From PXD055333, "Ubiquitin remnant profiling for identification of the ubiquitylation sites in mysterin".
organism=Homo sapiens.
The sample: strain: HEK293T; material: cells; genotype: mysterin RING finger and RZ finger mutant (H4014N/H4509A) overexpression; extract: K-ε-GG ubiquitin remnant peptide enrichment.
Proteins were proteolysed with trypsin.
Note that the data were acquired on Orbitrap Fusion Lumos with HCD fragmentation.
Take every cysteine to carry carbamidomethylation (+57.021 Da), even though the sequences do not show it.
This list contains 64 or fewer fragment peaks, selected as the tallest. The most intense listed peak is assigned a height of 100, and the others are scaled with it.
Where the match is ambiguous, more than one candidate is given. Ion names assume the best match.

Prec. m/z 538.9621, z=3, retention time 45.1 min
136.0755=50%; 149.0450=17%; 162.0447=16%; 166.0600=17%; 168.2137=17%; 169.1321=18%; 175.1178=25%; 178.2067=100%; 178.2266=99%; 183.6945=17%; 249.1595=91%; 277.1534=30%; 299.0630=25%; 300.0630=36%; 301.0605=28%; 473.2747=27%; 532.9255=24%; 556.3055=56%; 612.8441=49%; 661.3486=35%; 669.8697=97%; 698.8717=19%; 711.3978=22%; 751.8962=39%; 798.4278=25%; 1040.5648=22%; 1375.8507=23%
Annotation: 175.1178: y1 | 473.2747: y4 | 711.3978: y6 | 798.4278: y7 | 1040.5648: y8 | 556.3055: y9(2+) | 612.8441: y10(2+) | 669.8697: y11(2+) | 277.1534: b2 | 661.3486: y11-NH3(2+) | 249.1595: a2 | 136.0755: imm Y
Best hit: LYNLAK(+114.04)STHGQLR
Match confidence: very high, 99%
PTMs: a diglycine remnant of ubiquitin on K6; Calculated mass: 1613.8638 Da; Precursor error: +0.4 ppm; Explained intensity: 52%; Cleavages seen: 8 of 12; Taxon: Homo sapiens; Measured neutral mass: 1613.864 Da; Order taken from the database: L1-Y2, T8-H9, G10-L12